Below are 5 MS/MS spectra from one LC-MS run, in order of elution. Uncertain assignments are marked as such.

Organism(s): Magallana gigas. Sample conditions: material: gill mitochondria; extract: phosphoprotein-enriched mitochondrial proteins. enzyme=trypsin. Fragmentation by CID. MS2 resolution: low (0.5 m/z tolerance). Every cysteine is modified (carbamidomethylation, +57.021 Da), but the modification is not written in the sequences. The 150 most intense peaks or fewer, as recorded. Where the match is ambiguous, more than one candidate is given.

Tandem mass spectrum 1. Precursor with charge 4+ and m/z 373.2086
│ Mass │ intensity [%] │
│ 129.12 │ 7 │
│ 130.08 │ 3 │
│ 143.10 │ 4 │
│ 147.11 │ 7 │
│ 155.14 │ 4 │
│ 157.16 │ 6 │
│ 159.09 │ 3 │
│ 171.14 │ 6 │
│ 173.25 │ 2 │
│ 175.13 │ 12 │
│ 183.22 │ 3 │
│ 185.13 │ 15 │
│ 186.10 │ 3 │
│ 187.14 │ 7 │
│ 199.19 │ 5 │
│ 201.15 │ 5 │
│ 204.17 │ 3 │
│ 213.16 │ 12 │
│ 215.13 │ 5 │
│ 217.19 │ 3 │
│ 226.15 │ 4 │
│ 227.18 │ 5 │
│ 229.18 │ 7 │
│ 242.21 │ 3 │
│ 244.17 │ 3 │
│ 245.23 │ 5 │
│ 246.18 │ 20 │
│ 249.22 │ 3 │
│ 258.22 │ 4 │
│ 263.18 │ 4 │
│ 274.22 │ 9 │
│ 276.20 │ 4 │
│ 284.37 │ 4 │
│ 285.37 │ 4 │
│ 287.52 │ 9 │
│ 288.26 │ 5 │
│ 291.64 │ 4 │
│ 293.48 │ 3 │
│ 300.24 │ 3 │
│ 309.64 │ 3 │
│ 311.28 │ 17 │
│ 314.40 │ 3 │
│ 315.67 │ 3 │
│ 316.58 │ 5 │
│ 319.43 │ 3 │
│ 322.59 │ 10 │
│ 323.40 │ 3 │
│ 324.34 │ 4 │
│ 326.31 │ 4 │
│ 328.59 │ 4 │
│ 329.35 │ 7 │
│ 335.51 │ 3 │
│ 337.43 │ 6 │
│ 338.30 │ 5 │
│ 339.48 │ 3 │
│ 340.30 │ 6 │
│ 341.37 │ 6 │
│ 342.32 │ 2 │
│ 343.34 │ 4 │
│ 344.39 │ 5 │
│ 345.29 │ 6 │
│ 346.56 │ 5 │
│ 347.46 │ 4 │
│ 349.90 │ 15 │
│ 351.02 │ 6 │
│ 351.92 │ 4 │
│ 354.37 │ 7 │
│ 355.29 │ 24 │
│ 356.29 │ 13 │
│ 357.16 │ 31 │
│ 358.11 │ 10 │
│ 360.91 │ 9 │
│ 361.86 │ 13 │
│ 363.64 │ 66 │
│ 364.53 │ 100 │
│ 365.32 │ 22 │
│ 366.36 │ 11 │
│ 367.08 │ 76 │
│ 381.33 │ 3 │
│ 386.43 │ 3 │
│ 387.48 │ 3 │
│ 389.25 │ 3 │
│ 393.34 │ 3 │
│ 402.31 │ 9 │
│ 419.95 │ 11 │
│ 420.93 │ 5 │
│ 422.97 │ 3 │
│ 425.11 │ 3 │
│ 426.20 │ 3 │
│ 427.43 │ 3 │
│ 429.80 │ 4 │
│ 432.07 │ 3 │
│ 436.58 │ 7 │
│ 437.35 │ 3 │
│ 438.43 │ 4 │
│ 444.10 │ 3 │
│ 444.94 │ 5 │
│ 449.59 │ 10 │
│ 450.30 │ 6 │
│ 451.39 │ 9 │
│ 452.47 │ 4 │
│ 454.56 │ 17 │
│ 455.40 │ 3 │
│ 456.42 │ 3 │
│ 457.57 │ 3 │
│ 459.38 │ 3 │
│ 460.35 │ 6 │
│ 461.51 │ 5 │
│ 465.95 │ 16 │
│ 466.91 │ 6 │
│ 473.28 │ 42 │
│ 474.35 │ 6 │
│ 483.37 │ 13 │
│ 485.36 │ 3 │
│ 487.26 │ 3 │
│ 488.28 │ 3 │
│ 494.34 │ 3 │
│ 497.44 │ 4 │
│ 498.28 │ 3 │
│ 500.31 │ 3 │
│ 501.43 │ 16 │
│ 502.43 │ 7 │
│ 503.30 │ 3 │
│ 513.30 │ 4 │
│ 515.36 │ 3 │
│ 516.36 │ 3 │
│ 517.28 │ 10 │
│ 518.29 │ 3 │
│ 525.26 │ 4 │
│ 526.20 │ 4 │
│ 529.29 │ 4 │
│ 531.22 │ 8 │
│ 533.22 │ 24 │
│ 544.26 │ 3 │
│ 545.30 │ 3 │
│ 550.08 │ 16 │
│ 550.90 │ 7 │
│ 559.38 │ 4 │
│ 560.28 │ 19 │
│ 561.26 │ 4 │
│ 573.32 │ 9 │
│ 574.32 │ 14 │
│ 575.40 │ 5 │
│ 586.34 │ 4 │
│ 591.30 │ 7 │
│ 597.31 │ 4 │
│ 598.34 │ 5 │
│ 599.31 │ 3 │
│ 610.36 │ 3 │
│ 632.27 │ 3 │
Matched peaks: no ion series assigned
Match: unknown
Observed mass: 1488.805 Da

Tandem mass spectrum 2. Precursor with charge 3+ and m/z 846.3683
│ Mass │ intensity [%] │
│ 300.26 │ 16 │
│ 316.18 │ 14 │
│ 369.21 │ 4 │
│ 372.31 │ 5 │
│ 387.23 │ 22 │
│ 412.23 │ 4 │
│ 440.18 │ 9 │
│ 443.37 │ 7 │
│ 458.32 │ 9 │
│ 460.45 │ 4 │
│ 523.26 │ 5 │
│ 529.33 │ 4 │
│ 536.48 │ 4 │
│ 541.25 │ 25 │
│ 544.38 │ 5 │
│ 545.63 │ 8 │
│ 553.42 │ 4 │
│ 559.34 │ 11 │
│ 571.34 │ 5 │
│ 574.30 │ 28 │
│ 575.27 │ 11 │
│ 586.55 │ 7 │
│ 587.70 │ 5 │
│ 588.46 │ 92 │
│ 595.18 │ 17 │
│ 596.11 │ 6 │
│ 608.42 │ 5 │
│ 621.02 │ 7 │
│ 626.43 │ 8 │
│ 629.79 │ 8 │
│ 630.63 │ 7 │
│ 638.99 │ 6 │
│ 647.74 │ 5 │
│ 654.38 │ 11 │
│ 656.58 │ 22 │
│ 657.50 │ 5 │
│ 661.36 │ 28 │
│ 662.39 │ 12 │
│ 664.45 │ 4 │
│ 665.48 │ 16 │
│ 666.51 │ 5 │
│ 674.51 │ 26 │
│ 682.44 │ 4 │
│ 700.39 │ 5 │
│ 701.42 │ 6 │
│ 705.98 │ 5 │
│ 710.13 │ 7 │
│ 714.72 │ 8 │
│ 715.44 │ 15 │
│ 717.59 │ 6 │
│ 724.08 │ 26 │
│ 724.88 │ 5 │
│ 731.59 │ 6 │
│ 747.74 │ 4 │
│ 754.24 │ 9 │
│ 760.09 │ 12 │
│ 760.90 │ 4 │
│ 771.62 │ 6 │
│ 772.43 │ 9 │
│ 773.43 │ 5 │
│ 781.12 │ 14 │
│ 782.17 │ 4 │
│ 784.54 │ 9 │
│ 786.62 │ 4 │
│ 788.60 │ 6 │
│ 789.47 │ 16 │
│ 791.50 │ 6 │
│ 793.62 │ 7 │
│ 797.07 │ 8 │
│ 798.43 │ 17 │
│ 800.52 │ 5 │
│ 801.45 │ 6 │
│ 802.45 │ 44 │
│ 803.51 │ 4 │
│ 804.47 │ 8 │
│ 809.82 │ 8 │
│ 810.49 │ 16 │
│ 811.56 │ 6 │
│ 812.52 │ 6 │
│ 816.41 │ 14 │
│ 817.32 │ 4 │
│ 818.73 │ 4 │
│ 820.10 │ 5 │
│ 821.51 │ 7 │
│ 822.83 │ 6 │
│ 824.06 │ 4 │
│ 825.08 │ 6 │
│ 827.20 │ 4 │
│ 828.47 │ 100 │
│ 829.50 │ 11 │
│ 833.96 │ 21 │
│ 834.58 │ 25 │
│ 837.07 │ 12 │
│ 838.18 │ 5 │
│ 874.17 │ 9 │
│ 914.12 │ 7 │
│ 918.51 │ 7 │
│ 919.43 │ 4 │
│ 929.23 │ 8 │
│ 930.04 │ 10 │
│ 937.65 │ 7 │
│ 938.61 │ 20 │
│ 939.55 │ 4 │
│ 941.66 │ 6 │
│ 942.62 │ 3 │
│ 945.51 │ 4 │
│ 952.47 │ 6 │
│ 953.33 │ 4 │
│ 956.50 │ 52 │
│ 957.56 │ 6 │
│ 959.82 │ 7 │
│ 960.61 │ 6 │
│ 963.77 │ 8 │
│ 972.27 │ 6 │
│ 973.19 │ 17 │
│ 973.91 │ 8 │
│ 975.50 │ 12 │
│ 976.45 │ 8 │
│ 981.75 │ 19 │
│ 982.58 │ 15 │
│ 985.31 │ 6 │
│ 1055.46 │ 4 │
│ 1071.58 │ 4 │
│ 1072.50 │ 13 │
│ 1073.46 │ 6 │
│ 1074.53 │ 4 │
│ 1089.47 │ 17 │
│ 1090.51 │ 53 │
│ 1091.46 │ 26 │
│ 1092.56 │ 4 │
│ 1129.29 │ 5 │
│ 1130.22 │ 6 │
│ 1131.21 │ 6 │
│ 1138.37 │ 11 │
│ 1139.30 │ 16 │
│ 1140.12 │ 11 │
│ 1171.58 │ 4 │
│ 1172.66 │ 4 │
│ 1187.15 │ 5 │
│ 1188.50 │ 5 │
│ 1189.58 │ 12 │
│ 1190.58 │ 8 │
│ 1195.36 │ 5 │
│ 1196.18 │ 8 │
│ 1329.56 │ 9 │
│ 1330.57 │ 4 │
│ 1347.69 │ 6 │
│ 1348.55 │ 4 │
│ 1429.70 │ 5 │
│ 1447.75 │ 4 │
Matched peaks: no ion series assigned
Match: not identified
Observed mass: 2536.083 Da

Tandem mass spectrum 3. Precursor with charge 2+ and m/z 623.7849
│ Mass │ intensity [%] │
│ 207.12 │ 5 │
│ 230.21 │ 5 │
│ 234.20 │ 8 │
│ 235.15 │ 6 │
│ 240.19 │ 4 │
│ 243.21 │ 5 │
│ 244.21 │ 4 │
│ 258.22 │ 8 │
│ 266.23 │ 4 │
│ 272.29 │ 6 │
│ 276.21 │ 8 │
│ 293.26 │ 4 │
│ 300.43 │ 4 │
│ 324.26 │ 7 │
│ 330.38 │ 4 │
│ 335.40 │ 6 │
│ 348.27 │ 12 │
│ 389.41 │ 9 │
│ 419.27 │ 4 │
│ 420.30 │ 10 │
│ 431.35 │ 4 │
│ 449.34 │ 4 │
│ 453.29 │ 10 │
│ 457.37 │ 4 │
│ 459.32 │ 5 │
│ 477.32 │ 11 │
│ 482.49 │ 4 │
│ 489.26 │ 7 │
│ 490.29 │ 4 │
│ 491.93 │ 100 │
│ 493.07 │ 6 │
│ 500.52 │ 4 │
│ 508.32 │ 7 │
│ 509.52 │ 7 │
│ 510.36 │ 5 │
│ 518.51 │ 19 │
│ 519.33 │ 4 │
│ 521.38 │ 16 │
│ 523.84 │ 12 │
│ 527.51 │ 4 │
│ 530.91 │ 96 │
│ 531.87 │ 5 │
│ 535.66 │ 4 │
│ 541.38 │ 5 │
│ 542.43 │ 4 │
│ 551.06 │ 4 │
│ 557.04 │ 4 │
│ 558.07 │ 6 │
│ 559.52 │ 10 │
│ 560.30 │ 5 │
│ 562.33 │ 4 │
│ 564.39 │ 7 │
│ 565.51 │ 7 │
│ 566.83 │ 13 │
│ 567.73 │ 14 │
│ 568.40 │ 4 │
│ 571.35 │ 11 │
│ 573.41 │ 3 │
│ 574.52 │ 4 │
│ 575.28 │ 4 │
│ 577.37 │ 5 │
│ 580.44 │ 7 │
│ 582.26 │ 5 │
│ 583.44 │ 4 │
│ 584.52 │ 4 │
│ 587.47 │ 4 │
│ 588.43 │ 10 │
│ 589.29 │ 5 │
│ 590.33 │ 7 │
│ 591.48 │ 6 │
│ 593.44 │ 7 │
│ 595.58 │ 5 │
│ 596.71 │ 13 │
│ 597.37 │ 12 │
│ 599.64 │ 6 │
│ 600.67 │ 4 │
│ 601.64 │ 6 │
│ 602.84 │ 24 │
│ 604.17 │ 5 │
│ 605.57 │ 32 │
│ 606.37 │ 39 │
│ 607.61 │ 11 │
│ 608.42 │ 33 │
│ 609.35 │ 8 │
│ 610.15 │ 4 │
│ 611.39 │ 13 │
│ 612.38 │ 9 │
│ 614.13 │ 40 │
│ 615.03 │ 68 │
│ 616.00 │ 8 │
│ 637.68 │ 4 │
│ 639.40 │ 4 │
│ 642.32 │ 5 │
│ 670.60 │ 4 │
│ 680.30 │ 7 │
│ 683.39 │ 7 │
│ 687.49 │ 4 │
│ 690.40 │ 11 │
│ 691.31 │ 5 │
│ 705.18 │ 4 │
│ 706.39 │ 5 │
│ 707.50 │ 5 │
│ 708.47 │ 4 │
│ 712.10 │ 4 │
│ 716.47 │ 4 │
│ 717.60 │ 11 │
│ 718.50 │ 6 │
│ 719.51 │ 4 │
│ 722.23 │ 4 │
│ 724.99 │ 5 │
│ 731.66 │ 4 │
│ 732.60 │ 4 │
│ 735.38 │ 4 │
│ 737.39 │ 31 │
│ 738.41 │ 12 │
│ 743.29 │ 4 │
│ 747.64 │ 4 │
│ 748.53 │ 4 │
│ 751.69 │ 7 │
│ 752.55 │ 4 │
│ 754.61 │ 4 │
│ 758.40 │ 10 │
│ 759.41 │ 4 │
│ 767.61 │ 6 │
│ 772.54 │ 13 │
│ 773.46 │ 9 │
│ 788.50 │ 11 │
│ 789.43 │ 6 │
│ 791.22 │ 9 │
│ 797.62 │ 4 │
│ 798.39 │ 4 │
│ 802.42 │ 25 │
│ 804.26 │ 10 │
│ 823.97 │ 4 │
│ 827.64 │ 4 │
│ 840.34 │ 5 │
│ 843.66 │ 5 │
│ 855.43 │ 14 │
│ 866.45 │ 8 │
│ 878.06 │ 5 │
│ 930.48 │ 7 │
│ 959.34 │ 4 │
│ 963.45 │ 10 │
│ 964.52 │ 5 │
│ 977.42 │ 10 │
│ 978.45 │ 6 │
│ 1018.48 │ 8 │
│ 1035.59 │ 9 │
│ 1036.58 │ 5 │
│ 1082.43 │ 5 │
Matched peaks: 234.20 (y2), 420.30 (y3), 521.38 (y4), 608.42 (y5), 737.39 (y6), 866.45 (y7), 963.45 (y8), 530.91 (y9^2), 559.52 (y10^2), 639.40 (b6), 266.23 (b3-H2O), 615.03 (prec-H2O^2), 609.35 (y5 13C), 738.41 (y6 13C), 964.52 (y8 13C)
Match: EGPPEESTWSK
Conf.: 98%
Alternatives: none close
Observed mass: 1245.555 Da

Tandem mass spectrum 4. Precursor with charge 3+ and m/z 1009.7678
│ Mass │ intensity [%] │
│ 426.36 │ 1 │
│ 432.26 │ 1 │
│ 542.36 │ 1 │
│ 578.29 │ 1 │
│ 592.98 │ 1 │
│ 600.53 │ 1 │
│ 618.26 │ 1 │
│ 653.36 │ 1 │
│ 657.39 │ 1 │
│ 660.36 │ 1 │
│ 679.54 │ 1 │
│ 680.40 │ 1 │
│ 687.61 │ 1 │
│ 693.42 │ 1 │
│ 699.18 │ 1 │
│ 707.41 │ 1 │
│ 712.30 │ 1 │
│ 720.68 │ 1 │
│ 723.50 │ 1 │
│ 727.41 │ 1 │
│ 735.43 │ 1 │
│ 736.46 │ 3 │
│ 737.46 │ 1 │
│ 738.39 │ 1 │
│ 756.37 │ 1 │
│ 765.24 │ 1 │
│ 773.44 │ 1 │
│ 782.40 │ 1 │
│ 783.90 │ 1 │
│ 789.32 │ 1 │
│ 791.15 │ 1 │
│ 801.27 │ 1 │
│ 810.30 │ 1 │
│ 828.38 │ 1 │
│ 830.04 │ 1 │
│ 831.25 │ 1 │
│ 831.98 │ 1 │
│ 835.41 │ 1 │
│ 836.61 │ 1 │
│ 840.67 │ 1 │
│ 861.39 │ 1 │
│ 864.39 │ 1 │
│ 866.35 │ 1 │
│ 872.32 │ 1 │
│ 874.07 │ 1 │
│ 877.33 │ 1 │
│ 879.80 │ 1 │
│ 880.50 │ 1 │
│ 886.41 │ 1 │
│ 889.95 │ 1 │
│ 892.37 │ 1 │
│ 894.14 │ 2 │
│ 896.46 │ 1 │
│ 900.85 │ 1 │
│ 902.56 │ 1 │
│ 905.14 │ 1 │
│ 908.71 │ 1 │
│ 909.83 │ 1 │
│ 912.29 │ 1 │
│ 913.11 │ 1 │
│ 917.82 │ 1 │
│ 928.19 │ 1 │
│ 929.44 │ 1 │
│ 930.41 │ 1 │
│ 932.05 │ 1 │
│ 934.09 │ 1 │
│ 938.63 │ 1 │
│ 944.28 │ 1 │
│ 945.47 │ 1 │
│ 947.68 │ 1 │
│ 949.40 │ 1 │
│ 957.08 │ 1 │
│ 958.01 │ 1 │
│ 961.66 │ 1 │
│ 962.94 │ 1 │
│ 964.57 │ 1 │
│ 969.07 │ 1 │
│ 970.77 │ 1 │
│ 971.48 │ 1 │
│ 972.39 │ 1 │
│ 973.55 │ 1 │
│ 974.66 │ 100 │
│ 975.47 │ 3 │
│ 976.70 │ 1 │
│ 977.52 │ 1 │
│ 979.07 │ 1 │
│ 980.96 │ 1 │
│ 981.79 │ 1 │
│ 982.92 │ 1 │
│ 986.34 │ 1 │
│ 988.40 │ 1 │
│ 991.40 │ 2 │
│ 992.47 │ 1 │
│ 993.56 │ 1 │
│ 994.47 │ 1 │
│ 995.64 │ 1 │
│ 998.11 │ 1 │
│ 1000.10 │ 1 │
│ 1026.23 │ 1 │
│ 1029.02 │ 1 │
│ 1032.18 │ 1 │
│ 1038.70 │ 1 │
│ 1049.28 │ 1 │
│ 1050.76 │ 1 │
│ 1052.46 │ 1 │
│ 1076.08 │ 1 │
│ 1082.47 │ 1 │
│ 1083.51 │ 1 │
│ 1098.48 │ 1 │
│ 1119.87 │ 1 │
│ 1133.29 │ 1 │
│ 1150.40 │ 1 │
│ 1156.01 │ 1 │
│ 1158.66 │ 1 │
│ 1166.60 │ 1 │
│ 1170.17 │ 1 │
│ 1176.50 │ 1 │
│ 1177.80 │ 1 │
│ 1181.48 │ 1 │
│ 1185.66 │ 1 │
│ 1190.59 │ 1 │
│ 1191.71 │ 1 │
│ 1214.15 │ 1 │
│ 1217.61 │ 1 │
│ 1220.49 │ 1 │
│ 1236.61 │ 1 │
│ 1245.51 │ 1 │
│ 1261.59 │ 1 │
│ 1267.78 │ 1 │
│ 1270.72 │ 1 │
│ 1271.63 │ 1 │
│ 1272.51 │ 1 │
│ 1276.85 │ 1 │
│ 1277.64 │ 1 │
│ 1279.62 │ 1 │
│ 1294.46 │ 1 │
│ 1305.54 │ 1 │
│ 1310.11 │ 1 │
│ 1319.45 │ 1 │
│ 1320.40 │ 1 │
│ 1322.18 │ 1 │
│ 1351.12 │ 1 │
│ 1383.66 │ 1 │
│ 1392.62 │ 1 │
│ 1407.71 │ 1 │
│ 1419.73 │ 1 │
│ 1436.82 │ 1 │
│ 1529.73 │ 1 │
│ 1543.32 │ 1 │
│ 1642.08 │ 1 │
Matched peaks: no ion series assigned
Match: no peptide assigned
Observed mass: 3026.282 Da

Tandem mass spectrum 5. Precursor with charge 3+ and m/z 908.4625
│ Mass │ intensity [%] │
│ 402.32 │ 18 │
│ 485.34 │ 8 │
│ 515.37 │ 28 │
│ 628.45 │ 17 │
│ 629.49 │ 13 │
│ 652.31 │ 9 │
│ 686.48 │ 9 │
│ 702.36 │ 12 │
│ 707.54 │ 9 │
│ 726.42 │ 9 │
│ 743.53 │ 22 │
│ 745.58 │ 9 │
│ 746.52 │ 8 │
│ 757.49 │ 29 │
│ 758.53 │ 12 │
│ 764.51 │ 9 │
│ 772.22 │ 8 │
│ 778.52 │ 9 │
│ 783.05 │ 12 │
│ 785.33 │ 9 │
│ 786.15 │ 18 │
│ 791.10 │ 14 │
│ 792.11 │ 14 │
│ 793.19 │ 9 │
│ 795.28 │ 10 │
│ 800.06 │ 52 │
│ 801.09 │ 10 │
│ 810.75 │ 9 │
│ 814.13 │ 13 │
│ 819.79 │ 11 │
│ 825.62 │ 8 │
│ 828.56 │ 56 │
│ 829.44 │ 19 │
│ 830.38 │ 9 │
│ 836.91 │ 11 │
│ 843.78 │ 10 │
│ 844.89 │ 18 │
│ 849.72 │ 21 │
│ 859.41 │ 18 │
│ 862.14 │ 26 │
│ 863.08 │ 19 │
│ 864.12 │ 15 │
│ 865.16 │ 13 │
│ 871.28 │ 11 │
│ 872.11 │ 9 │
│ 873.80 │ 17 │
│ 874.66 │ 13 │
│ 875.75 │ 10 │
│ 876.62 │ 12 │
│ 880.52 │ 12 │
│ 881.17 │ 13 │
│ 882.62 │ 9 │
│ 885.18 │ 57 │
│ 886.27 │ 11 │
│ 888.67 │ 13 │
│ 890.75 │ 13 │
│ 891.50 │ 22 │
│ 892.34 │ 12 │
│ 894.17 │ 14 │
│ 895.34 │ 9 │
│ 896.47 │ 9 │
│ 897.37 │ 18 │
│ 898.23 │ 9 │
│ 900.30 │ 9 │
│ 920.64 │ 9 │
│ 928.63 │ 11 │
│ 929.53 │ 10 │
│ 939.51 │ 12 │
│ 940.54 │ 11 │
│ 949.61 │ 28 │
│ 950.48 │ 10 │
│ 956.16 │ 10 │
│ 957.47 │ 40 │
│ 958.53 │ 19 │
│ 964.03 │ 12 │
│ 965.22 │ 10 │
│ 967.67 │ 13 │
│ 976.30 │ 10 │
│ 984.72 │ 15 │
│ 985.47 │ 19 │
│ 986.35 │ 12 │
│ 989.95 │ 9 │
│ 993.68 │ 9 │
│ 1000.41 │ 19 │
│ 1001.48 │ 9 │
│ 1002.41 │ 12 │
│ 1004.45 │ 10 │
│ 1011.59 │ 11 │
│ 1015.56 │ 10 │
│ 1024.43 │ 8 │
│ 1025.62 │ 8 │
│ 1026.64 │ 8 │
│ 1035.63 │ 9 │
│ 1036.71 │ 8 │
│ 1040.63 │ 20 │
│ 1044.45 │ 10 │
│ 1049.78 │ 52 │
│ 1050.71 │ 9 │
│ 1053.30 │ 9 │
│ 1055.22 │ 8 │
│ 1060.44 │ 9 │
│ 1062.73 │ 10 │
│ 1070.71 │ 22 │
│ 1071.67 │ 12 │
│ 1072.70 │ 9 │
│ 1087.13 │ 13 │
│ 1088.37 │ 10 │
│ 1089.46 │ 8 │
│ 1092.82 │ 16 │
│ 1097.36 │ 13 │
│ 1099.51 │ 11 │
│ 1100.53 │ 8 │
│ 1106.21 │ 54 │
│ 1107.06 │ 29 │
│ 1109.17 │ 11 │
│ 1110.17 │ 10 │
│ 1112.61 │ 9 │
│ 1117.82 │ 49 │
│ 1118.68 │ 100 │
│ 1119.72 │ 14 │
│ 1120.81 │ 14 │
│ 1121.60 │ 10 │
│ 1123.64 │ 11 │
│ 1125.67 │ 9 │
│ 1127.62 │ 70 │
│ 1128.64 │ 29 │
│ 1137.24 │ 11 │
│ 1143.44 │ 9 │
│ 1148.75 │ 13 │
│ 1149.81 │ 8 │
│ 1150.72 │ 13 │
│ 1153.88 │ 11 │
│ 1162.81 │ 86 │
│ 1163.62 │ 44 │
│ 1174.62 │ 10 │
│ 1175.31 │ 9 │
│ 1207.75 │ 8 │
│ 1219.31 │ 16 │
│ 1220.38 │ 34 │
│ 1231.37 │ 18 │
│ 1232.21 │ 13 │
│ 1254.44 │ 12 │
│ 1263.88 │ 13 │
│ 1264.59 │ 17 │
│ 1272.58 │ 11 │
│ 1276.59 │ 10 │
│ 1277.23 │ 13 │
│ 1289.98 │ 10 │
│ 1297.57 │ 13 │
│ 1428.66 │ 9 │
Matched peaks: no ion series assigned
Match: no confident match
Observed mass: 2722.366 Da